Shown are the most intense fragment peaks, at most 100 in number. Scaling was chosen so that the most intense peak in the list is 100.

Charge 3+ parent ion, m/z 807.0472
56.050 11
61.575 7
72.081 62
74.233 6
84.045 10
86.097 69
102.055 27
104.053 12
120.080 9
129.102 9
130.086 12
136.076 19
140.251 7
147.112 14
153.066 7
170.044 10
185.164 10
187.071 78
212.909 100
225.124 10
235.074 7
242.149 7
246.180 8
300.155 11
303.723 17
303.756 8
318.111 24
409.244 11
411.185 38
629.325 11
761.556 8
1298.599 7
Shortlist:
  (pyro)-QLGEMGELVASMVSEVM(ox)GYYVK (prob. 0.50)
  (pyro)-QLGEMGELVASM(ox)VSEVMGYYVK (prob. 0.30)
  (pyro)-QLGEM(ox)GELVASMVSEVMGYYVK (prob. 0.10)
Source protein: Phosphate-specific transport system accessory protein PhoU (FTRO_0013590, A0A3F3H1B1)
Protein positions: 119-140
Protein's organism: Fructobacillus tropaeoli
Observed mass: 2418.120 Da
Interpreted peaks for the first candidate: imm(V) (72.081), a1 (84.045), imm(L/I) (86.097), imm(E) (102.055), imm(M) (104.053), y1-H2O (129.102), y1-NH3 (130.086), imm(Y) (136.076), y1 (147.112), int(GE) (187.071), b2 (225.124), y2 (246.180), int(LGE) (300.155), int(GEM) (318.111), y3 (409.244), b4 (411.185), y5 (629.325)

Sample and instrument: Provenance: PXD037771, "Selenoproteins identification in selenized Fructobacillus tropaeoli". Species sampled: Fructobacillus tropaeoli. Sample details: strain: CRL 2034; material: cell-free extract; medium: MRSf; time: 24 h growth; extract: size-exclusion chromatography selenium peak fraction, trypsin digest. The sample was digested using trypsin. Instrument: Q Exactive HF, HCD.